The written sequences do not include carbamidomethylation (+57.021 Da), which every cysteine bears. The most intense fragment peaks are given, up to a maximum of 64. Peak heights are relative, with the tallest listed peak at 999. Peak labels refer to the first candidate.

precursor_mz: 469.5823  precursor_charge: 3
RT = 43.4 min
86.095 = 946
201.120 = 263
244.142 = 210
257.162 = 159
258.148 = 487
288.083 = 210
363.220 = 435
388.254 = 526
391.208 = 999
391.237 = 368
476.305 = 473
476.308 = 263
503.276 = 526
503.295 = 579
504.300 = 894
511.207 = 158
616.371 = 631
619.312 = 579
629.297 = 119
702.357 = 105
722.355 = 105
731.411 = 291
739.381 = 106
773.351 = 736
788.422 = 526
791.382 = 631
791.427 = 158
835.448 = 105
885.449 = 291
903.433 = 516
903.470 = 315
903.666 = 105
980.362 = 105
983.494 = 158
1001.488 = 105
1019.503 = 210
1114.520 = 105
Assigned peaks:
* 388.254 = y3+ +IQK
* 503.276 = y4+ +D
* 616.371 = y5+ +L
* 788.422 = y7+ +GD
* 903.433 = y8+ +D
* 244.142 = b2+ +RS
* 391.208 = b3+ +F
* 504.300 = b4+ +I
* 619.312 = b5+ +D
* 791.382 = b7+ +GD
* 257.162 = y2-H2O+
* 258.148 = y2-NH3+
* 773.351 = b7-H2O+
* 1001.488 = b9-H2O+
* 363.220 = a3+
* 288.083 = int(DGD)
* 86.095 = Imm-L/I
Peptide matches:
- RSFIDGDLDIQK	99%
Modified residues: none
Elemental formula: C61H99N17O21
Precursor mass error: +3.5 ppm
Share of listed intensity explained: 68%
Order taken from the database: R1-S2, G6-D7, I10-K12

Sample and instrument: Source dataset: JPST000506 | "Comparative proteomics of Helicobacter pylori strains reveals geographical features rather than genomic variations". Sample conditions: organism: Helicobacter pylori. Proteolysis: trypsin.